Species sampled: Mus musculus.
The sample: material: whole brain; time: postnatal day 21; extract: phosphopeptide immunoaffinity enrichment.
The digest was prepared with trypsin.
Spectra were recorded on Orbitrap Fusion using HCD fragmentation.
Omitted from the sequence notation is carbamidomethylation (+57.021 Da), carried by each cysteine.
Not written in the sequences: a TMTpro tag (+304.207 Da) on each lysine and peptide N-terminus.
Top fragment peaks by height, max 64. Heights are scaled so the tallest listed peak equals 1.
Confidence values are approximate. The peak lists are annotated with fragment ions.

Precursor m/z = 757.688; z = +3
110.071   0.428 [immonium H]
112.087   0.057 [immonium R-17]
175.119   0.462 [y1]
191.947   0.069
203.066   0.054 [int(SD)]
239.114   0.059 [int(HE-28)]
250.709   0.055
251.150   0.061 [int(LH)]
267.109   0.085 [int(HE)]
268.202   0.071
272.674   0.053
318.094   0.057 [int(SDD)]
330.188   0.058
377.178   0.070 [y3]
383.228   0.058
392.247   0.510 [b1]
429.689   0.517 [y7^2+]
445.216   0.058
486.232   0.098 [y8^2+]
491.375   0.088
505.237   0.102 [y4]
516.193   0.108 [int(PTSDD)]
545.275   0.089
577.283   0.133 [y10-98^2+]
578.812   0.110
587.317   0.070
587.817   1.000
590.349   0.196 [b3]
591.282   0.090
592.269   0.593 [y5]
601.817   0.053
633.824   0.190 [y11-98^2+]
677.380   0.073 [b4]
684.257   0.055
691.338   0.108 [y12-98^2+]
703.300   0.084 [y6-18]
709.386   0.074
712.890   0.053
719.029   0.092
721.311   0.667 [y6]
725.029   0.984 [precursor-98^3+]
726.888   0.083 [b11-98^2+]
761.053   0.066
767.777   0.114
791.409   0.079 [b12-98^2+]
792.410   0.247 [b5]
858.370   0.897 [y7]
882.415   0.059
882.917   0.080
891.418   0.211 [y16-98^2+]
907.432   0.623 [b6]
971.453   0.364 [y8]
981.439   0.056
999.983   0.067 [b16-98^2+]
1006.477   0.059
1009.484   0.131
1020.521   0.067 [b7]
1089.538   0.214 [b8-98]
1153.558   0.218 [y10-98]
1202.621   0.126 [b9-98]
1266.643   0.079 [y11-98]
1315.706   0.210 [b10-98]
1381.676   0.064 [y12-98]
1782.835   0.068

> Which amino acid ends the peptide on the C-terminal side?
Arginine [R].

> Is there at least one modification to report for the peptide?
Yes. The peptide carries the following: phosphorylation on S8.

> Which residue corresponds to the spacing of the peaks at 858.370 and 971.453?
The distance between the peaks is 113.083, which fits the residue mass of leucine or isoleucine (L/I), 113.084.

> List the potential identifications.
- SPTSDDIS(+79.97)LLHESQSDR, 99%

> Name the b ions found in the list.
b1, b3, b4, b5, b6 and b7.

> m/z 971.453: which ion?
The peak at m/z 971.453 comes from y8, that is, the last 8 residues (LHESQSDR), charge 1+.

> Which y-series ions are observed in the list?
y1, y3, y4, y5, y6, y7 and y8.